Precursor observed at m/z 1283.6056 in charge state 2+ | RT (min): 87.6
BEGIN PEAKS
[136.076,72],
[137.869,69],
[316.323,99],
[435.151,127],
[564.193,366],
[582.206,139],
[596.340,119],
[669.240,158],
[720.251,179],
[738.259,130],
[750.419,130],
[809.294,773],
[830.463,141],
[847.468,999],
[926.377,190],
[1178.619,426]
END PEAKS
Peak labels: 136.076: immonium Y; 435.151: b4-H2O; 564.193: b5-H2O; 582.206: b5; 596.340: y6; 669.240: b6; 738.259: b7-H2O; 750.419: y8; 809.294: b8-H2O; 847.468: y9; 926.377: b9; 1178.619: y12
Candidate: [+27.9949]-SSYSESSAVVAEYPFSPPGPPGTPK
Confidence: long shot
Close rivals: none in contention

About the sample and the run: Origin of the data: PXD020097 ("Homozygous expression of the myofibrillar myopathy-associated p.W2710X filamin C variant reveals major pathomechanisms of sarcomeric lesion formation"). The sample was prepared from Mus musculus. Experimental condition: material: soleus muscle fiber sarcoplasm, laser-microdissected; extract: tryptic digest. Peptides were produced with trypsin as the protease. Run on Q Exactive.